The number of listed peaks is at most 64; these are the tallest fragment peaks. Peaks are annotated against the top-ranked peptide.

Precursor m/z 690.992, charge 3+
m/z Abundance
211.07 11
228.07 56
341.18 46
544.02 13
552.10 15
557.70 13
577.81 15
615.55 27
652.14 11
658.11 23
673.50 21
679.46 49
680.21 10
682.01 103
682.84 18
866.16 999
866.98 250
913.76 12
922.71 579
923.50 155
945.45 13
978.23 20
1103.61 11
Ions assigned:
* 228.07 = b2
* 341.18 = b3
* 658.11 = y17(3+)
* 866.16 = y15(2+)
* 922.71 = y16(2+)
ID: VQIPEQFDFKDDSNSSSK, low
Observed mass: 2069.954 Da

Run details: Sample species: Clostridioides difficile 630. Experimental condition: strain: 630Δerm; material: cells; extract: cytosolic protein fraction; medium: brain heart infusion (BHI) complex medium; time: late exponential phase; internal standard: 15N-labelled cells grown on 15N-CDCM. Enzyme: trypsin. The spectra come from LTQ Orbitrap Velos, and fragmentation was by CID. MS2 resolution: low (0.5 m/z tolerance).